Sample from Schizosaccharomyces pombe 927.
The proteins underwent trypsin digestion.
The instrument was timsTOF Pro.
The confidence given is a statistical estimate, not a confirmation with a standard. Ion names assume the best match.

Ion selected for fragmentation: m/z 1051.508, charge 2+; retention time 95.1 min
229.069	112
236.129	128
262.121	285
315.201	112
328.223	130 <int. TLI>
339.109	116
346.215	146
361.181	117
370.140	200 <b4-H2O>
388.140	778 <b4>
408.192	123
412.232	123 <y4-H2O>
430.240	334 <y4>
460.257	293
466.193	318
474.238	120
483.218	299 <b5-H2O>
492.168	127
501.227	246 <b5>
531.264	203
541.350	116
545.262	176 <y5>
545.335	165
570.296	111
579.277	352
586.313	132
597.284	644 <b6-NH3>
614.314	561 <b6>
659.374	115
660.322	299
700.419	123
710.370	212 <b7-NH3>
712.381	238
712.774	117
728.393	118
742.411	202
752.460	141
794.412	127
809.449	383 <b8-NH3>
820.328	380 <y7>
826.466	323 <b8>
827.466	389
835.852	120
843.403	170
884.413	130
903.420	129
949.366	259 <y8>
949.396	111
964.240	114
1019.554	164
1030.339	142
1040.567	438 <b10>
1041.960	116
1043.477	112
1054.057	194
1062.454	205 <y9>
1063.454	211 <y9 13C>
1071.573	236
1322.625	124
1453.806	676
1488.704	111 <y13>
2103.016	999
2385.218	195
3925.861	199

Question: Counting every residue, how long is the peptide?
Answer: Its length is 19 residues.

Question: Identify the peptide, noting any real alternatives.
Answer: {"NGDTLIIVDVIEC(+57.02)DDPSAR": "99%"}

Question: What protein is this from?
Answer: Uncharacterized protein C167.05 (SPAC167.05, P87132), residues 457 to 475.